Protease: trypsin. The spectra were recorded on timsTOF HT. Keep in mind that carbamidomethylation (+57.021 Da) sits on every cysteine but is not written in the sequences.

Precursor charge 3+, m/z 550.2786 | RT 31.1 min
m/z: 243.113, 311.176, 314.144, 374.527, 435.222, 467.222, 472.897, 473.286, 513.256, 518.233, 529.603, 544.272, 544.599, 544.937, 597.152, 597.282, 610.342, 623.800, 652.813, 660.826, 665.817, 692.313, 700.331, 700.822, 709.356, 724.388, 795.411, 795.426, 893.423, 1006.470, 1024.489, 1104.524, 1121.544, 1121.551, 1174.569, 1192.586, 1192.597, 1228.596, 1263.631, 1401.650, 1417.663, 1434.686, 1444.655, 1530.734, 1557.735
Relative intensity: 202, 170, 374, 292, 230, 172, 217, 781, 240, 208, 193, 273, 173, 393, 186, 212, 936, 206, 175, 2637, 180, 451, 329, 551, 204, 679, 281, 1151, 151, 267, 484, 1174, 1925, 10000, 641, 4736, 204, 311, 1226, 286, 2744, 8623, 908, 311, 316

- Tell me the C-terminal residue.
  Arginine (R)

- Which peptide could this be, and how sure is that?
  TINGAAPNDANHGQLR - secure

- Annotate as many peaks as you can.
  b3-18 311.176, y4 473.286, precursor-18^3 544.272, precursor-17^3 544.599, y5 610.342, y12-17^2 623.800, y13^2 660.826, y6 724.388, y7 795.426, y8-17 893.423, y9-18 1006.470, y9 1024.489, y10-17 1104.524, y10 1121.544, y11-18 1174.569, y11 1192.586, y12 1263.631, y14-17 1417.663, y14 1434.686, y15-17 1530.734